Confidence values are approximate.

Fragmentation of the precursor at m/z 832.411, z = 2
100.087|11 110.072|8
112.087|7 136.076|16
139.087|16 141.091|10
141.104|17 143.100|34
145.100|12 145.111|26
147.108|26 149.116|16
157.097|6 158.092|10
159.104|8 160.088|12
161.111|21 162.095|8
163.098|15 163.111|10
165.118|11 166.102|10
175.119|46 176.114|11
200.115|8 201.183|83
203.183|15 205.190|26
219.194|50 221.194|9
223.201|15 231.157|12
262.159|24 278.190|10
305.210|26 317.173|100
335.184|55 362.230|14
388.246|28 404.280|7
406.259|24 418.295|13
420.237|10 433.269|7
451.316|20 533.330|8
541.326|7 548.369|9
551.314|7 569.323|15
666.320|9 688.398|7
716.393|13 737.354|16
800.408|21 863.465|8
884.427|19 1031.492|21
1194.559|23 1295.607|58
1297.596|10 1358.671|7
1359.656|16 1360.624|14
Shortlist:
#1 [iTRAQ8plex]-TYFFAGSTYM[Oxidation]R, strong
PTMs: an iTRAQ 8-plex tag on the N-terminus and oxidation on M10
Elemental formula: C70[13C]7H110N17[15N]O21S
Share of listed intensity explained: 24%
Bond coverage: 5 of 10
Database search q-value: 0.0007
From protein: Hemopexin (A0A3Q1ENM3)
Species: Acanthochromis polyacanthus
Peak annotations: imm. R-NH3 at 112.087 | imm. Y at 136.076 | y1-NH3 at 158.092 | y1 at 175.119 | whole tag at 305.210 | b1 at 406.259 | a2 at 541.326 | b2-H2O at 551.314 | b2 at 569.323 | y6-CH4SO at 666.320 | a3 at 688.398 | b3 at 716.393 | y7-CH4SO at 737.354 | prec-CH4SO(2+) at 800.408 | b4 at 863.465 | y8-CH4SO at 884.427 | y9-CH4SO at 1031.492 | y10-CH4SO at 1194.559

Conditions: Sample species: Acanthochromis polyacanthus. Experimental condition: material: whole brain; time: juvenile, 5 weeks old; extract: protein, tryptic peptides, SCX fractionated; mixed channels: control and elevated CO2 (short-term, long-term, inter-generational) for sensitive and tolerant parental phenotypes. Digestion of the proteins employed trypsin. Recorded on Q Exactive HF.